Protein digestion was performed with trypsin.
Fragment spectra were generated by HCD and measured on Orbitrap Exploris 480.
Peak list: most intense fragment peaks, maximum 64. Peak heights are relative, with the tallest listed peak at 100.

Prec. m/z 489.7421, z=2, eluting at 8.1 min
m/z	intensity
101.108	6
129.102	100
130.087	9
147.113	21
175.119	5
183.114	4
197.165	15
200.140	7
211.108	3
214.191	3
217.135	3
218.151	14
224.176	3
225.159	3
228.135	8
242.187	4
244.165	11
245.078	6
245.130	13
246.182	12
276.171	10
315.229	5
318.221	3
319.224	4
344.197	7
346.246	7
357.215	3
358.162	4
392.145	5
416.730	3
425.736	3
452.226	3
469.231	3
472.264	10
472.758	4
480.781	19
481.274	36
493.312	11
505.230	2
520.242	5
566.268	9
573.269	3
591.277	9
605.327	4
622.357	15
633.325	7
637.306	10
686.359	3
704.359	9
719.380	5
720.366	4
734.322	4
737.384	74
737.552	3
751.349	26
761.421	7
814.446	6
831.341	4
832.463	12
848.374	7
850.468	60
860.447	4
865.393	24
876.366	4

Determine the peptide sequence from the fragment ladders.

In neutral form, the 2+ precursor at m/z 489.7421 has a mass of 977.470 Da.

Starting from water plus a proton (19.018), the y series reads from the C-terminus:
y1 175.119: +156.101 = R
y3 452.226: +277.107 = a gap that fits N + Y (order open)
y4 566.268: +114.042 = N
y5 637.306: +71.038 = A
y6 751.349: +114.043 = N
y7 865.393: +114.044 = N
Remaining mass between the last y ion and MH+: 113.08 = L/I

Putting the steps together: LNNAN<277.107>R. This is not a full sequence. Any L could be I.

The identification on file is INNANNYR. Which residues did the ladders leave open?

- NY: calculated 277.106, observed 277.107
Its calculated mass is 977.468 Da, and the precursor gives 977.470.

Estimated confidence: 99%
Labelled peaks:
  751.349 y6
  865.393 y7
  637.306 y5
  566.268 y4
  228.135 b2
  200.140 a2
  848.374 y7-NH3
  175.119 y1
  734.322 y6-NH3
  452.226 y3
  211.108 b2-NH3
Looks chimeric with: KIDEFKAK (2+), giving y1 147.113, y2 218.151, b2 242.187, y3 346.246, b3 357.215, y4 493.312, y5 622.357, b5 633.325, y6 737.384, b6 761.421, b7 832.463, y7 850.468